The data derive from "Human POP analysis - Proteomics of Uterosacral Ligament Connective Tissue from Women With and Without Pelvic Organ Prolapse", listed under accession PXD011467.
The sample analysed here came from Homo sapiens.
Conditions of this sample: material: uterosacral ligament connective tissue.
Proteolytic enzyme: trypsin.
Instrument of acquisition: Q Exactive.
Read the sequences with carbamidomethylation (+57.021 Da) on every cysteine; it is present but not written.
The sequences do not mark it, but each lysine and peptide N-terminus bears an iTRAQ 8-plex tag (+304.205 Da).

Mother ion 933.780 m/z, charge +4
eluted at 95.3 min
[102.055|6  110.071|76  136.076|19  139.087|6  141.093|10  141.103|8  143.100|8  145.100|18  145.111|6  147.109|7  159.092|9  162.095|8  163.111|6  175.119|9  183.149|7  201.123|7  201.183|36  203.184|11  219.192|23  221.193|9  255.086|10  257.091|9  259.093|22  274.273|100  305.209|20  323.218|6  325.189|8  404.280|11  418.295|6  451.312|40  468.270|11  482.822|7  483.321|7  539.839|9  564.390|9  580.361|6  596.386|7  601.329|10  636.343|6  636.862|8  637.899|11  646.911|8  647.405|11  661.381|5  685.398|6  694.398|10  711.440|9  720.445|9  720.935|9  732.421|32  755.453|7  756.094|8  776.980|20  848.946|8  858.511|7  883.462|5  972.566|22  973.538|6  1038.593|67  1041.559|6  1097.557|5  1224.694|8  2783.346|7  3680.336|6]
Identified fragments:
175.12 y1
601.33 y5
1038.59 y9
1224.69 y11
482.82 b3++
539.84 b4++
596.39 b5++
646.91 b6++
720.45 b7++
776.98 b8++
858.51 b9++
972.57 b11++
694.40 b12+++
732.42 b13+++
756.09 b14+++
637.90 b6-H2O++
711.44 b7-H2O++
325.19 int(PLN)
102.06 imm(E)
110.07 imm(H)
136.08 imm(Y)
305.21 cleaved tag
483.32 b3++ isotope
Proposed peptide: KLNNLTFLYLDHNALESVPLNLPESLR
Conf.: 0.98
Other contenders: none found
PTMs: only the fixed ones | Calculated mass: 3731.0872 Da | Matched intensity: 44% | Protein match: Mimecan (OGN, P20774) | Observed mass: 3731.091 Da